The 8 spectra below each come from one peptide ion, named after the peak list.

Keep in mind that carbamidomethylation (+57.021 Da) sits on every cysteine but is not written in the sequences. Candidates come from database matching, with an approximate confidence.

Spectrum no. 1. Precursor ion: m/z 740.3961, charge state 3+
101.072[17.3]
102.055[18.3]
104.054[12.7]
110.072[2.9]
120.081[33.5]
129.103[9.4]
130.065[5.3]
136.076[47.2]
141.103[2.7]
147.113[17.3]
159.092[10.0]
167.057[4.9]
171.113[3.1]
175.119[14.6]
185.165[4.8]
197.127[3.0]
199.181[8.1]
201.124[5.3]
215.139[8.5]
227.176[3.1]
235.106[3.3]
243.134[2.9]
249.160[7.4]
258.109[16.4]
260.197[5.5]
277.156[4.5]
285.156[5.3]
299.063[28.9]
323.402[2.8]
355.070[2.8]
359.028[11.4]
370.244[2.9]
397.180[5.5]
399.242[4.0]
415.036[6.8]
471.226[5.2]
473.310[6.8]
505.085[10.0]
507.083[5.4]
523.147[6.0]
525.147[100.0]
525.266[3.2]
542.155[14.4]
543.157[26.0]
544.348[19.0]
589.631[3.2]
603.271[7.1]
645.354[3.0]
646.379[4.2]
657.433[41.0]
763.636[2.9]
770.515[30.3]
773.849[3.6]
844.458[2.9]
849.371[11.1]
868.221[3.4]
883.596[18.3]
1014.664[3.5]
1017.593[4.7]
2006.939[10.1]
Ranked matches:
1) LYQSDGNAVQEMLILANVLK, 90%
Calculated mass: 2218.1668 Da; Explained intensity: 39%; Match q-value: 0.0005; Protein: Intraflagellar transport protein A1 (Tb03.27F10.120, Q57WZ2); Protein's organism: Trypanosoma brucei
Explained peaks: 136.076 Imm-Y, 657.433 y6, 770.515 y7, 544.348 y5, 883.596 y8, 102.055 Imm-E, 147.113 y1, 101.072 Imm-Q, 104.054 Imm-M, 849.371 b8, 129.103 y1-H2O, 249.160 a2, 473.310 y4, 260.197 y2, 285.156 internal-NAV, 277.156 b2

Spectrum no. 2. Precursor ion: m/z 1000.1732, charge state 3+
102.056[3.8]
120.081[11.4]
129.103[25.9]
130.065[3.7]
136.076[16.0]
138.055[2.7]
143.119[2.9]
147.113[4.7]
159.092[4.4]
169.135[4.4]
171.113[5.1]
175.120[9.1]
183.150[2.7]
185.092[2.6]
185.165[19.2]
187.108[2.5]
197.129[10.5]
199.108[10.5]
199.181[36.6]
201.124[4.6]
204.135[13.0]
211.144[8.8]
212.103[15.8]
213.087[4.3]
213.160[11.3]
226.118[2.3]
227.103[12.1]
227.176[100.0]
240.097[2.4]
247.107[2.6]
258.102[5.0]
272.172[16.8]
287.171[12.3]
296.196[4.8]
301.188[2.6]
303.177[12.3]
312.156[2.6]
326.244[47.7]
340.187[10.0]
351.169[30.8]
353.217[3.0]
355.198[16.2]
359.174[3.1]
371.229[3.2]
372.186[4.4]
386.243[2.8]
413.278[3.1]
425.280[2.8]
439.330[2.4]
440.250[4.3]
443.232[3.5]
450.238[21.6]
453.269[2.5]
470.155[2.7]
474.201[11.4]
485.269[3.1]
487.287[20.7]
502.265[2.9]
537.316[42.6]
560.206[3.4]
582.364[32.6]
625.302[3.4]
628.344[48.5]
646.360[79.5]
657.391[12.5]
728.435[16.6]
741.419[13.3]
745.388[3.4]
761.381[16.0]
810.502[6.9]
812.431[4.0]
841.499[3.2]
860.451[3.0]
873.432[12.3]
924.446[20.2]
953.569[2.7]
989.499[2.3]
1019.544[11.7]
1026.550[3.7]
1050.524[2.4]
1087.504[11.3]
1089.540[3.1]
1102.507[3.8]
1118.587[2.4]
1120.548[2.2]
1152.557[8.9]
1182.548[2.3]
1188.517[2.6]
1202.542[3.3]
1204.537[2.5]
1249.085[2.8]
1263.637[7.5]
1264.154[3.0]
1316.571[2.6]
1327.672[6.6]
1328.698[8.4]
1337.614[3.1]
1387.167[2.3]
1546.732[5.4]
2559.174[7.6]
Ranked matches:
1) LLVISGNLPEKFIEENDYYDPVVM[Oxidation]GK, 99%
Calculated mass: 2997.5045 Da; Explained intensity: 61%; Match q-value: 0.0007; Protein: Clathrin heavy chain (Tb10.70.0830, Q38B01); Protein's organism: Trypanosoma brucei
Explained peaks: 227.176 b2, 646.360 y6, 326.244 b3, 199.181 a2, 582.364 y6-CH4SO, 351.169 y3, 129.103 y1-H2O, 450.238 y4, 924.446 y8, 185.165 internal-LV-CO, 355.198 internal-PEK, 761.381 y7, 136.076 Imm-Y, 204.135 y2, 287.171 y3-CH4SO, 227.103 internal-PE, 120.081 Imm-F, 1087.504 y9, 213.160 internal-LV, 199.108 internal-PE-CO, 197.129 internal-PV, 340.187 internal-LPE, 211.144 internal-LP, 810.502 b8, 296.196 internal-PVV, 147.113 y1, 201.124 internal-IS, 372.186 internal-ISGN, 169.135 internal-PV-CO, 213.087 internal-DP, 102.056 Imm-E, 443.232 internal-PVVM[Oxidation], 1202.542 y10, 413.278 internal-LVIS, 860.451 y8-CH4SO, 502.265 internal-PEKF, 386.243 y4-CH4SO, 183.150 internal-LP-CO, 1316.571 y11, 312.156 internal-DPV, 185.092 internal-DP-CO, 187.108 y2-NH3, 439.330 b4

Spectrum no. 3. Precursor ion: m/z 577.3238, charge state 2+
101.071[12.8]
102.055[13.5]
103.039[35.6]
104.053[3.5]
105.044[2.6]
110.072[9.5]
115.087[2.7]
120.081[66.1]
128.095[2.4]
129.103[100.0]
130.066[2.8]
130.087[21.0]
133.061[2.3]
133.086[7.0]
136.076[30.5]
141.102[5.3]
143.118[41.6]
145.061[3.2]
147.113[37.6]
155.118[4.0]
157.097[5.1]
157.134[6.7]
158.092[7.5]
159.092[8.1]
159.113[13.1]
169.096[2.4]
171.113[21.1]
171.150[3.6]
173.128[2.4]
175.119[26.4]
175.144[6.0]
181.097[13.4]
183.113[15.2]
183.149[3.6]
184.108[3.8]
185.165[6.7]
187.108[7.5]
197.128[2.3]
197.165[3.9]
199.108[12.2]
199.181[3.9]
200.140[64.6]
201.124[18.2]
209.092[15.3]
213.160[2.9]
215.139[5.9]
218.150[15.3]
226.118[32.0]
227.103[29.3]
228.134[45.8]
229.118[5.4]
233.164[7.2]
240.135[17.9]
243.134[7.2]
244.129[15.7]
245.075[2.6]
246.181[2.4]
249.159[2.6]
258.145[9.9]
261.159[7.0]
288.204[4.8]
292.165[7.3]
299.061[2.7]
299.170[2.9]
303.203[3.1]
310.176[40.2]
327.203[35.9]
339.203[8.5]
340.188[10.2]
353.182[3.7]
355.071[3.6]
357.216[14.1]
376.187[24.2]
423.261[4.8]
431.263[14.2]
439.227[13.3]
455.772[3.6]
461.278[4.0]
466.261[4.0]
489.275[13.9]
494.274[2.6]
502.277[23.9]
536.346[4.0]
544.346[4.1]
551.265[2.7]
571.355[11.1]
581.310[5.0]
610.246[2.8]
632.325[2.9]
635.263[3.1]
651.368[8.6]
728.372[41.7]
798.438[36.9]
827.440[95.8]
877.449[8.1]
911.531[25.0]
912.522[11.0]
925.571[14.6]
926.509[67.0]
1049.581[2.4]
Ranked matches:
1) NLVVFSYGVR, 99%
Calculated mass: 1152.6291 Da; Explained intensity: 36%; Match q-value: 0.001; Protein: PH domain-containing protein (Tb03.48O8.360, Q582W2); Protein's organism: Trypanosoma brucei
Explained peaks: 827.440 y7, 926.509 y8, 120.081 Imm-F, 200.140 a2, 228.134 b2, 728.372 y6, 310.176 b3-NH3, 327.203 b3, 136.076 Imm-Y, 175.119 y1, 158.092 y1-NH3, 581.310 y5, 494.274 y4

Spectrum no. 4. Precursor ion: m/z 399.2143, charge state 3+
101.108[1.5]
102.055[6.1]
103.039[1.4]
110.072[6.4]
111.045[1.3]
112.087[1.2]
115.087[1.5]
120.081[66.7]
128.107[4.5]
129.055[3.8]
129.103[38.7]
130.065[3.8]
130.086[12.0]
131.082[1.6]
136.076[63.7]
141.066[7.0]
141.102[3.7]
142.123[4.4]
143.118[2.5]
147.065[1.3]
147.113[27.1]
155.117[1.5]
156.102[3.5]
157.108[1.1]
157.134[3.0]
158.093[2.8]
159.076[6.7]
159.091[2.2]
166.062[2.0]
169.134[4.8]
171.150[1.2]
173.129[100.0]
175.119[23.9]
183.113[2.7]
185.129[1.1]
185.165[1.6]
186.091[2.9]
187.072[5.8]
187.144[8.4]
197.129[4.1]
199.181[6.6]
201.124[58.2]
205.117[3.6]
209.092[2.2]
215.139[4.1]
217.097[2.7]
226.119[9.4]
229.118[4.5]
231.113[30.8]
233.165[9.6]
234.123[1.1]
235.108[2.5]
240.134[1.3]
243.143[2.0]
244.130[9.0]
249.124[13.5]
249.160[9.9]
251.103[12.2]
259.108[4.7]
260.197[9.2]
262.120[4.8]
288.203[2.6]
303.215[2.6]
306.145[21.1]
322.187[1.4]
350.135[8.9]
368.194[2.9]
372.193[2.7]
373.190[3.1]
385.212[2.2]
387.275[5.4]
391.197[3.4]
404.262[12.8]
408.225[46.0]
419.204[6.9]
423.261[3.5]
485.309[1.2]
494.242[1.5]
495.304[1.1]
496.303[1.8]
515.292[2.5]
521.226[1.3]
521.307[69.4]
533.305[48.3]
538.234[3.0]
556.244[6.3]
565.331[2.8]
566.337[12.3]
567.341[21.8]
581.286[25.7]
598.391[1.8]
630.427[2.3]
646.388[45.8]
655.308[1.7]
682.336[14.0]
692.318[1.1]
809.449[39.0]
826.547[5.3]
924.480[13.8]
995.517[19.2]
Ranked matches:
1) SLADYLETKR, 99%
Calculated mass: 1194.6245 Da; Explained intensity: 41%; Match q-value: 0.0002; Protein: Dynein heavy chain, putative (Tb11.02.0760, Q386I6); Protein's organism: Trypanosoma brucei
Explained peaks: 173.129 a2, 136.076 Imm-Y, 201.124 b2, 533.305 y4, 646.388 y5, 809.449 y6, 175.119 y1, 995.517 y8, 924.480 y7, 404.262 y3, 350.135 internal-ADY, 102.055 Imm-E, 158.093 y1-NH3, 183.113 b2-H2O, 303.215 y2, 515.292 y4-H2O, 101.108 Imm-K, 521.226 internal-DYLE, 112.087 Imm-R-NH3, 157.108 y1-H2O

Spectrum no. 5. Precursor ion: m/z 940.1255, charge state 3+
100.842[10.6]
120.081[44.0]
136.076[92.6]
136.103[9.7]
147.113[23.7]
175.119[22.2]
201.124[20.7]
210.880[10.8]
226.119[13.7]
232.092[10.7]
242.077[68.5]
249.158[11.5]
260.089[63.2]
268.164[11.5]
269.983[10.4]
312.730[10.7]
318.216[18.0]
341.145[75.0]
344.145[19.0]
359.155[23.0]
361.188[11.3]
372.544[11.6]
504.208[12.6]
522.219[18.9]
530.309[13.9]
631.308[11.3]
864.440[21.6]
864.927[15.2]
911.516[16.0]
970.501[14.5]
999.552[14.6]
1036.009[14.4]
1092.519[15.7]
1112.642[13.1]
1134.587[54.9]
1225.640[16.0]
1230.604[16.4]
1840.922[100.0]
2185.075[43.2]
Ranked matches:
1) DGSVYIDEVLSSYNAAGHPDVVQNIR, 90%
Calculated mass: 2817.3570 Da; Explained intensity: 66%; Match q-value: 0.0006; Protein: EF-hand domain-containing protein (Tb04.2L9.1260, Q581Q7); Protein's organism: Trypanosoma brucei
Explained peaks: 1840.922 y17, 136.076 Imm-Y, 341.145 b4-H2O, 242.077 b3-H2O, 260.089 b3, 1134.587 y10, 359.155 b4, 175.119 y1, 864.440 y16++, 201.124 internal-LS, 344.145 internal-DEV, 522.219 b5, 1230.604 y22++, 1092.519 y20++, 970.501 y18++, 530.309 y4, 504.208 b5-H2O, 232.092 a3

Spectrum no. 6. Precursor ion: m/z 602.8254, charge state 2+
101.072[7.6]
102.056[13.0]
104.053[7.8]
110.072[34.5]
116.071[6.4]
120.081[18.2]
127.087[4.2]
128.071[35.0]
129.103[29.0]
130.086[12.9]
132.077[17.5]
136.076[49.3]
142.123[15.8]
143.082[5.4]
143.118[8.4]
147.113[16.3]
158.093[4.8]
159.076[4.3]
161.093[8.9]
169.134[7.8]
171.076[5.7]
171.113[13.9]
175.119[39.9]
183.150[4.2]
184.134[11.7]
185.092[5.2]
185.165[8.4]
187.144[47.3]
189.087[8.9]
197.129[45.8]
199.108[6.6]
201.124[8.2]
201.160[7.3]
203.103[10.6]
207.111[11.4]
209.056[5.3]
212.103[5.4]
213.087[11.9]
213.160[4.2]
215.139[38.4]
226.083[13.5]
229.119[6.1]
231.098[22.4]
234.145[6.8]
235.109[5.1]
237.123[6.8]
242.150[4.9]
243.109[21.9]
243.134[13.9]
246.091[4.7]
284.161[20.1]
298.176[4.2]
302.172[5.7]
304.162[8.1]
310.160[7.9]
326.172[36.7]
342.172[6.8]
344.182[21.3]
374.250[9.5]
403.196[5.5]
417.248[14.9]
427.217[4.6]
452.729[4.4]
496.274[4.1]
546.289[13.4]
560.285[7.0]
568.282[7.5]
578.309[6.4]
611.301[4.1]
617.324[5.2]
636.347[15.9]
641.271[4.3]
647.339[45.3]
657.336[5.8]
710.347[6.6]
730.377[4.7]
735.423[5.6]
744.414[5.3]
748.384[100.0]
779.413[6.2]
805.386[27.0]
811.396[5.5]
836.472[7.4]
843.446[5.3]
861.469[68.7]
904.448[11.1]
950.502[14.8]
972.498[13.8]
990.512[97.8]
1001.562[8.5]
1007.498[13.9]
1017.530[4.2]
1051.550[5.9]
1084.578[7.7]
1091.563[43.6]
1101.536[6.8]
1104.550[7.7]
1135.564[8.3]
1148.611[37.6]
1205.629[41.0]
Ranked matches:
1) ITELTTEIER, 99%
Calculated mass: 1203.6347 Da; Explained intensity: 47%; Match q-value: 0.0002; Protein: Intraflagellar transport protein-like protein (Tb07.28B13.700, Q57WF2); Protein's organism: Trypanosoma brucei
Explained peaks: 748.384 y6, 990.512 y8, 861.469 y7, 187.144 a2, 197.129 b2-H2O, 647.339 y5, 1091.563 y9, 175.119 y1, 215.139 b2, 326.172 b3-H2O, 231.098 internal-TE, 344.182 b3, 417.248 y3, 243.134 internal-EL, 972.498 y8-H2O, 546.289 y4, 102.056 Imm-E, 213.087 internal-TE-H2O, 203.103 internal-TT, 304.162 y2, 185.092 internal-TT-H2O, 158.093 y1-NH3, 730.377 y6-H2O

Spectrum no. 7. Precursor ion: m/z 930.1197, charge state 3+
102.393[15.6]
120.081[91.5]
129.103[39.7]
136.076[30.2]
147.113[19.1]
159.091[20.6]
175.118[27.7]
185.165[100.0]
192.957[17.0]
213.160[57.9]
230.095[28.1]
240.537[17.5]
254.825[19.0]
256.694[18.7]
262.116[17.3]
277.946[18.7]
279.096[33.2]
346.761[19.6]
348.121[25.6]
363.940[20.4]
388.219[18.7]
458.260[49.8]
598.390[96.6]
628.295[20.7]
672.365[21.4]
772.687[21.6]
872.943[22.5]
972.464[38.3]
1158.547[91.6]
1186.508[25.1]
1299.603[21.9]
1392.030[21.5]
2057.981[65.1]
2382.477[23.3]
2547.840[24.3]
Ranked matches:
1) VLFNPCNPTYIVALHGSCVEEGPSK, 90%
Calculated mass: 2787.3360 Da; Explained intensity: 41%; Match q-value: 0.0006; Protein: Uncharacterized protein (Tb10.389.1070, Q388Y4); Protein's organism: Trypanosoma brucei
Explained peaks: 185.165 a2, 120.081 Imm-F, 2057.981 y19, 213.160 b2, 129.103 y1-H2O, 136.076 Imm-Y, 1186.508 y11, 1299.603 y12, 628.295 y6-H2O, 147.113 y1, 388.219 y4

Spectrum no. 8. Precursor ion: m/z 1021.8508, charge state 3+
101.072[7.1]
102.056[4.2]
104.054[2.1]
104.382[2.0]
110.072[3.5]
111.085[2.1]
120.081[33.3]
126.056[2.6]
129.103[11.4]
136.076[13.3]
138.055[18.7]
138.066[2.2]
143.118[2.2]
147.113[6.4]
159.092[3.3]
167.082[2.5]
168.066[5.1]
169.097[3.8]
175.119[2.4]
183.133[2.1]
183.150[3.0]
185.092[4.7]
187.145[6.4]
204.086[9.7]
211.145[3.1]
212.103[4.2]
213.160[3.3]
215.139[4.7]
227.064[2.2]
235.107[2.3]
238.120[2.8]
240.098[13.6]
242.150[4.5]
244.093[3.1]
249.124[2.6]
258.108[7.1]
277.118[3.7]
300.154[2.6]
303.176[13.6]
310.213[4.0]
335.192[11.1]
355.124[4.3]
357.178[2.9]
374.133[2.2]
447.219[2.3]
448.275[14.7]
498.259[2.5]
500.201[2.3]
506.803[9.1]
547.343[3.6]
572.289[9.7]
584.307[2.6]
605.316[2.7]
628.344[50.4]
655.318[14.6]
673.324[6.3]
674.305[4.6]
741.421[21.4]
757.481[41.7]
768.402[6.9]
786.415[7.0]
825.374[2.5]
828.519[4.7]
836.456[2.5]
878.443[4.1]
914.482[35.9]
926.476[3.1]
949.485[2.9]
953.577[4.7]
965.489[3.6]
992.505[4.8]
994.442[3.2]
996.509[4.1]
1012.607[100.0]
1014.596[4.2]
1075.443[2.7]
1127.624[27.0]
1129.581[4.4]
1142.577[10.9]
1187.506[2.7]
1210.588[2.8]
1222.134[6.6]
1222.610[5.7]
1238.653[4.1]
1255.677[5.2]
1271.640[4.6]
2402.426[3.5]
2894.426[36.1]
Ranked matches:
1) SHSLFTLQVEQFDFEQDPSAPIVLTSK, 99%
Calculated mass: 3062.5237 Da; Explained intensity: 68%; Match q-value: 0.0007; Protein: Kinesin, putative (Tb11.01.5490, Q382E5); Protein's organism: Trypanosoma brucei
Explained peaks: 1012.607 y10, 628.344 y12++, 757.481 y7, 914.482 b8, 120.081 Imm-F, 1127.624 y11, 448.275 y4, 655.318 b6-H2O, 240.098 internal-EQ-H2O, 129.103 y1-H2O, 335.192 y3, 1142.577 b10, 572.289 b5, 506.803 y10++, 258.108 internal-EQ, 101.072 Imm-Q, 786.415 b7, 768.402 b7-H2O, 147.113 y1, 187.145 internal-TL-CO, 673.324 b6, 1255.677 y12, 215.139 internal-TL, 828.519 y8, 185.092 internal-PS, 242.150 internal-LQ, 102.056 Imm-E, 996.509 b9-NH3, 1238.653 y12-NH3, 310.213 internal-PIV, 169.097 internal-AP, 277.118 internal-FE, 547.343 y5, 110.072 Imm-H, 213.160 internal-IV, 159.092 y3-H2O++, 211.145 internal-PI, 244.093 internal-QD, 183.150 internal-PI-CO, 357.178 internal-QVE, 249.124 internal-FT, 167.082 internal-PS-H2O, 498.259 b9-H2O++

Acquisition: Sample species: Trypanosoma brucei. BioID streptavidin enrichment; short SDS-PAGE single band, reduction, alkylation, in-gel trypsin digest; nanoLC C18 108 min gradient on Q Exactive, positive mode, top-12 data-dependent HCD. Protease: trypsin. For these measurements the instrument was Q Exactive. Where isotope peaks gave a fragment's charge, it was converted to its singly charged m/z.